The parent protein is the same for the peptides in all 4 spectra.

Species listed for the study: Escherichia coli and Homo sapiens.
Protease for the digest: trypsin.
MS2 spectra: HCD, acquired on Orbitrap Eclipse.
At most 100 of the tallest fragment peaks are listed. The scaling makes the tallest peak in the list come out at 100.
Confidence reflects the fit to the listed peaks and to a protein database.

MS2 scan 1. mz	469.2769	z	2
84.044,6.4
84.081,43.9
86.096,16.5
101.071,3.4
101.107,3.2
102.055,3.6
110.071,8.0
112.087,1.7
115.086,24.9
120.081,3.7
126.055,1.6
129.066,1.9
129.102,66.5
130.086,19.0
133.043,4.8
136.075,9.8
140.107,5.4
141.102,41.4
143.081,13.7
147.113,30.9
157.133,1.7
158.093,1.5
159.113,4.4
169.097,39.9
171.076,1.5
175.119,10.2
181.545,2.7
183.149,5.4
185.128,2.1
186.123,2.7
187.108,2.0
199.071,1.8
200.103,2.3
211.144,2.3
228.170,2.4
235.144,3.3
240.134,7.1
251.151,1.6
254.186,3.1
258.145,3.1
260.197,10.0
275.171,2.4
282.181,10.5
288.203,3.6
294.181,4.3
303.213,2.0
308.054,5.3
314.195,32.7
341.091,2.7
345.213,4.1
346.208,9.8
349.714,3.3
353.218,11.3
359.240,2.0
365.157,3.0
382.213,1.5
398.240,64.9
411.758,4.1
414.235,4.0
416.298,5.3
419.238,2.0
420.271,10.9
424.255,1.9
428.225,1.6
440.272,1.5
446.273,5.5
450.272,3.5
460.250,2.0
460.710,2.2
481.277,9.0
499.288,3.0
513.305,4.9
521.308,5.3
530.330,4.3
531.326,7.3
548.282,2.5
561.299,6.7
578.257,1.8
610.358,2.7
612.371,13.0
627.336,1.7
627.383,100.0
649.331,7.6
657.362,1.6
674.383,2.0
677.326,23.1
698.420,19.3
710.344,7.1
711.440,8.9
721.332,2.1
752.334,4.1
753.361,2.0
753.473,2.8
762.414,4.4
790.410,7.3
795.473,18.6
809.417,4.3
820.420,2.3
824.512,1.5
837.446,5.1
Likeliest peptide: AAPAPK[Propionyl]AQK (prob. 90%)
Marked peaks: y1 = 147.113; y2 = 275.171; y3 = 346.208; y4 = 530.330; y5 = 627.383; y5++ = 314.195; y6 = 698.420; y6++ = 349.714; y7 = 795.473; y7++ = 398.240; b2 = 143.081; b3 = 240.134; y1-H2O = 129.102; y1-NH3 = 130.086; y2-NH3 = 258.145; y4-NH3 = 513.305; y5-NH3 = 610.358; a2 = 115.086; int APK[Propionyl] = 353.218; int APK[Propionyl]A = 424.255; int PAPK[Propionyl] = 450.272; int PK[Propionyl]AQ = 481.277; int PAPK[Propionyl]A = 521.308; imm. Q-NH3 = 84.044; imm. K-NH3 = 84.081; imm. Q = 101.071; imm. K = 101.107

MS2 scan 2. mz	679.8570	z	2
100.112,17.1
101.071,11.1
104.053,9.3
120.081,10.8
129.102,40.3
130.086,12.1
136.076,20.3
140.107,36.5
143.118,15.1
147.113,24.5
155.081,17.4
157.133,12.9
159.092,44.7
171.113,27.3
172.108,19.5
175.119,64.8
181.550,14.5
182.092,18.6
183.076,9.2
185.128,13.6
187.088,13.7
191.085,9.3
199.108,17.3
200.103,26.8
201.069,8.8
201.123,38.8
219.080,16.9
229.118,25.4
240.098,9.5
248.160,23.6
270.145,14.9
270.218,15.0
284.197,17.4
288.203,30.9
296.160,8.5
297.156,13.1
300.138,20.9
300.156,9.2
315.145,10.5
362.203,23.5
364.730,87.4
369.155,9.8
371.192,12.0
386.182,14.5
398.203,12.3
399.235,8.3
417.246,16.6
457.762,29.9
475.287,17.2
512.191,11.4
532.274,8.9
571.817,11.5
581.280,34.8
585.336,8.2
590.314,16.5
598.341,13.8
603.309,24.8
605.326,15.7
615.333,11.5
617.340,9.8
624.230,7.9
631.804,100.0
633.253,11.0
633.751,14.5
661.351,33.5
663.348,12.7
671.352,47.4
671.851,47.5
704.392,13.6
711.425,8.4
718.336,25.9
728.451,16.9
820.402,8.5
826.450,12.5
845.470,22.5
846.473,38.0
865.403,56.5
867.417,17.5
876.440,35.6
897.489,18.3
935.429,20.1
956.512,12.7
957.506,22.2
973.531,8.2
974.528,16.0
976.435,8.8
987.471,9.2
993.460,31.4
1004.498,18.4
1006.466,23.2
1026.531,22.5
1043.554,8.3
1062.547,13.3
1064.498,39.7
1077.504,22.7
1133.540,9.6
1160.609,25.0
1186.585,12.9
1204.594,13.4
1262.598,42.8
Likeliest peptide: QAWQK[Propionyl]ADINTK (prob. 90%)
Marked peaks: y1 = 147.113; y2 = 248.160; y3 = 362.203; y4 = 475.287; y5 = 590.314; y6 = 661.351; y7 = 845.470; y8 = 973.531; b2 = 200.103; b3 = 386.182; y1-H2O = 129.102; y1-NH3 = 130.086; y8-NH3 = 956.512; b2-H2O = 182.092; b2-NH3 = 183.076; b3-NH3 = 369.155; a1 = 101.071; a2 = 172.108; imm. W = 159.092

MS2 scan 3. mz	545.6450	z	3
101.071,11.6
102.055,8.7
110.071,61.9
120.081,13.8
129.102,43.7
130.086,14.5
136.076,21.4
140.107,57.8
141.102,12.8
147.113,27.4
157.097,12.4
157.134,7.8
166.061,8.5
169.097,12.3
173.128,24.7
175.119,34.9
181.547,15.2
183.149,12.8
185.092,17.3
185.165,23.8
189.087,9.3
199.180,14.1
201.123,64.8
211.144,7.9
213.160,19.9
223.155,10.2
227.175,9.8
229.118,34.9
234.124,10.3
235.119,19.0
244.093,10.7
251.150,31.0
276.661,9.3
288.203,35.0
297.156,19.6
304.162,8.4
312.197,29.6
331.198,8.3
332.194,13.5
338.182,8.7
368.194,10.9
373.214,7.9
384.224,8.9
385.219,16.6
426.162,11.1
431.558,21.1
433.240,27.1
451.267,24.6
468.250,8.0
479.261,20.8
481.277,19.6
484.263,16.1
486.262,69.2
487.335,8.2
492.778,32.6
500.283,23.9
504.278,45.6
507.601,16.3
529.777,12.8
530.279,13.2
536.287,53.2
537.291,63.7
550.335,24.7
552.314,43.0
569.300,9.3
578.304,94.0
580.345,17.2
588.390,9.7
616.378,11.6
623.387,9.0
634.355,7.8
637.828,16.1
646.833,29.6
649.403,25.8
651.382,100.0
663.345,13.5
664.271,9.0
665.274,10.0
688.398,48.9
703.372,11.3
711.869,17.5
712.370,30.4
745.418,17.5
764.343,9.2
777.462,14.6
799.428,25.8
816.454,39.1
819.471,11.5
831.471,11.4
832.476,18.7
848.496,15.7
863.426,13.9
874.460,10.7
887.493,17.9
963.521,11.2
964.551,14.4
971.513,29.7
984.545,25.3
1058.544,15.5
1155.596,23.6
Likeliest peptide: APAQK[Propionyl]VPAQK[Propionyl]ATGQK (prob. 90%)
Marked peaks: y1 = 147.113; y3 = 332.194; y4 = 433.240; y5 = 504.278; y6 = 688.398; y7 = 816.454; y8 = 887.493; y9 = 984.545; y9++ = 492.778; b2 = 169.097; b4 = 368.194; b5 = 552.314; b5++ = 276.661; b6 = 651.382; b8 = 819.471; y1-H2O = 129.102; y1-NH3 = 130.086; y5-H2O = 486.262; y7-NH3 = 799.428; y9-NH3++ = 484.263; b6-NH3 = 634.355; a2 = 141.102; a6 = 623.387; int PAQ = 297.156; int AQK[Propionyl] = 384.224; int PAQK[Propionyl] = 481.277; int PAQK[Propionyl]V = 580.345; imm. Q = 101.071

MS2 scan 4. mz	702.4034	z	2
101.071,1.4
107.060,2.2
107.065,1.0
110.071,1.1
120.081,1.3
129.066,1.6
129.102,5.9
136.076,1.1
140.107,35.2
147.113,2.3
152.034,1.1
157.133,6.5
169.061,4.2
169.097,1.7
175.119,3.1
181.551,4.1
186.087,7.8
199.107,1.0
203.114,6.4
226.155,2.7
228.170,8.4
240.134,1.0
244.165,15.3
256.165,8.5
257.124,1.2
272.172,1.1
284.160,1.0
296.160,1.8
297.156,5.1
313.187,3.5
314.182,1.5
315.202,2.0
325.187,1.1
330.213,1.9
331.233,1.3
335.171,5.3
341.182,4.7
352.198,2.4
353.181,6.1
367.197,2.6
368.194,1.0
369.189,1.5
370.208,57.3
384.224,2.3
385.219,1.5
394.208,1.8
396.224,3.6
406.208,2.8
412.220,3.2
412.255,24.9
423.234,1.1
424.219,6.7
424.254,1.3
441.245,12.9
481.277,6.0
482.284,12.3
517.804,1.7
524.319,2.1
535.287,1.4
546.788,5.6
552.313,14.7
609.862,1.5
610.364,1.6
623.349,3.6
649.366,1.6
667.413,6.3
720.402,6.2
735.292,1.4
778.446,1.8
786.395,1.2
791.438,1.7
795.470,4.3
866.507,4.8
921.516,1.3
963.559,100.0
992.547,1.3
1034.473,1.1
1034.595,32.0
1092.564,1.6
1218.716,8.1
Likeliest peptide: GQK[Propionyl]APAQK[Propionyl]APAPK (prob. 90%)
Marked peaks: y1 = 147.113; y2 = 244.165; y3 = 315.202; y4 = 412.255; y6 = 667.413; y7 = 795.470; y8 = 866.507; y9 = 963.559; y9++ = 482.284; y10 = 1034.595; y10++ = 517.804; y11 = 1218.716; y11++ = 609.862; b2 = 186.087; b3 = 370.208; b4 = 441.245; b8 = 921.516; b9 = 992.547; y1-H2O = 129.102; y2-H2O = 226.155; y7-NH3 = 778.446; b2-NH3 = 169.061; b3-H2O = 352.198; b3-NH3 = 353.181; b4-H2O = 423.234; b4-NH3 = 424.219; int AP = 169.097; int K[Propionyl]A-CO = 228.170; int APA = 240.134; int K[Propionyl]A = 256.165; int PAQ = 297.156; int QK[Propionyl] = 313.187; int APAQ = 368.194; int QK[Propionyl]A = 384.224; int K[Propionyl]APA = 424.254; int QK[Propionyl]AP = 481.277; int PAQK[Propionyl]A = 552.313; int PAQK[Propionyl]AP = 649.366; imm. Q = 101.071; y11++ iso1 = 610.364

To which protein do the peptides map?
Large ribosomal subunit protein eL14 (RPL14, P50914, Homo sapiens).

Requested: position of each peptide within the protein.
QAWQKADINTK (75-85), APAQKVPAQKATGQK (173-187), AAPAPKAQK (188-196), GQKAPAQKAPAPK (197-209).

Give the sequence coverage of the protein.
Covered: 48 of 215 residues = 22%.